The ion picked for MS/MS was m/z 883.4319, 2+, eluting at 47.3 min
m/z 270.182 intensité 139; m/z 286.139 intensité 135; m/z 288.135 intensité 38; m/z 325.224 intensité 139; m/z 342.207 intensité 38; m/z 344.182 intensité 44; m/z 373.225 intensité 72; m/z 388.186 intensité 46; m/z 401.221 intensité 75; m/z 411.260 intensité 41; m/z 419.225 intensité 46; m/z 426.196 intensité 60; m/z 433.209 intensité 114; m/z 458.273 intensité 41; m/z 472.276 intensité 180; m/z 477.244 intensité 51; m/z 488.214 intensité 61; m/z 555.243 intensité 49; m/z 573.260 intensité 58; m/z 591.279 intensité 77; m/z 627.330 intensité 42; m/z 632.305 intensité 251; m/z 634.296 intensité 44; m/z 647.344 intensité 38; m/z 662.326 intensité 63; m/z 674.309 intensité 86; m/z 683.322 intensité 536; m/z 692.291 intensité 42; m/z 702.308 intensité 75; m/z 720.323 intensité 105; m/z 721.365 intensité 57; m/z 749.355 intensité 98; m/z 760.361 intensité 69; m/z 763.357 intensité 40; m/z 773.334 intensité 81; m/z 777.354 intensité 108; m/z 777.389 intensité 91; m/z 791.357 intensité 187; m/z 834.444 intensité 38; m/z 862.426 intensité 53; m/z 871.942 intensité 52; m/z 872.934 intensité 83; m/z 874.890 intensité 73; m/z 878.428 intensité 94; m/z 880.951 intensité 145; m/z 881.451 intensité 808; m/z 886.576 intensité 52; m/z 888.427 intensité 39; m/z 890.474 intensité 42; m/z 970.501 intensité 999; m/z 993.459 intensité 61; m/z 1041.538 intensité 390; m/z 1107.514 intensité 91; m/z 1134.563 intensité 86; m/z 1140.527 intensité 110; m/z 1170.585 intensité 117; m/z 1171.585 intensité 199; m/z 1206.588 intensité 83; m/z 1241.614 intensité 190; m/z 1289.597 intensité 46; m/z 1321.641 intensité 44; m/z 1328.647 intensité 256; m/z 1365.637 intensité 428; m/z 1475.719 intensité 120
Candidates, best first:
- IVGMPQFDGSSGLSNTR (secure, 99%)
PTMs: none
Formula: C74H120N22O26S
Bonds covered: 8 of 16
Neutral mass: 1764.849 Da
Order taken from the database: I1-V2, P5-Q6, G9-S11, G12-L13, S14-R17
Annotated peaks:
m/z 270.182 intensité 139 <b3>; m/z 286.139 intensité 135 <?>; m/z 288.135 intensité 38 <VGM internal>; m/z 325.224 intensité 139 <?>; m/z 342.207 intensité 38 <?>; m/z 344.182 intensité 44 <?>; m/z 373.225 intensité 72 <a4>; m/z 388.186 intensité 46 <?>; m/z 401.221 intensité 75 <b4>; m/z 411.260 intensité 41 <?>; m/z 419.225 intensité 46 <?>; m/z 426.196 intensité 60 <?>; m/z 433.209 intensité 114 <?>; m/z 458.273 intensité 41 <?>; m/z 472.276 intensité 180 <?>; m/z 477.244 intensité 51 <y4>; m/z 488.214 intensité 61 <PQFD internal>; m/z 555.243 intensité 49 <?>; m/z 573.260 intensité 58 <?>; m/z 591.279 intensité 77 <?>; m/z 627.330 intensité 42 <?>; m/z 632.305 intensité 251 <?>; m/z 634.296 intensité 44 <?>; m/z 647.344 intensité 38 <y6>; m/z 662.326 intensité 63 <?>; m/z 674.309 intensité 86 <?>; m/z 683.322 intensité 536 <y13++>; m/z 692.291 intensité 42 <?>; m/z 702.308 intensité 75 <?>; m/z 720.323 intensité 105 <?>; m/z 721.365 intensité 57 <?>; m/z 749.355 intensité 98 <?>; m/z 760.361 intensité 69 <?>; m/z 763.357 intensité 40 <?>; m/z 773.334 intensité 81 <?>; m/z 777.354 intensité 108 <y15++>; m/z 777.389 intensité 91 <?>; m/z 791.357 intensité 187 <?>; m/z 834.444 intensité 38 <?>; m/z 862.426 intensité 53 <?>; m/z 871.942 intensité 52 <?>; m/z 872.934 intensité 83 <?>; m/z 874.890 intensité 73 <?>; m/z 878.428 intensité 94 <y9>; m/z 880.951 intensité 145 <?>; m/z 881.451 intensité 808 <?>; m/z 886.576 intensité 52 <?>; m/z 888.427 intensité 39 <b8>; m/z 890.474 intensité 42 <?>; m/z 970.501 intensité 999 <?>; m/z 993.459 intensité 61 <y10>; m/z 1041.538 intensité 390 <?>; m/z 1107.514 intensité 91 <?>; m/z 1134.563 intensité 86 <?>; m/z 1140.527 intensité 110 <y11>; m/z 1170.585 intensité 117 <?>; m/z 1171.585 intensité 199 <?>; m/z 1206.588 intensité 83 <?>; m/z 1241.614 intensité 190 <?>; m/z 1289.597 intensité 46 <?>; m/z 1321.641 intensité 44 <?>; m/z 1328.647 intensité 256 <?>; m/z 1365.637 intensité 428 <y13>; m/z 1475.719 intensité 120 <?>

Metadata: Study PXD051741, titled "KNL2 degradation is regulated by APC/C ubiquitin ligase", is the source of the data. The sample under study is from Arabidopsis thaliana. Conditions of this sample: extract: IgG bead affinity purification, in-gel tryptic digest. Digestion: trypsin. Instrument: maXis.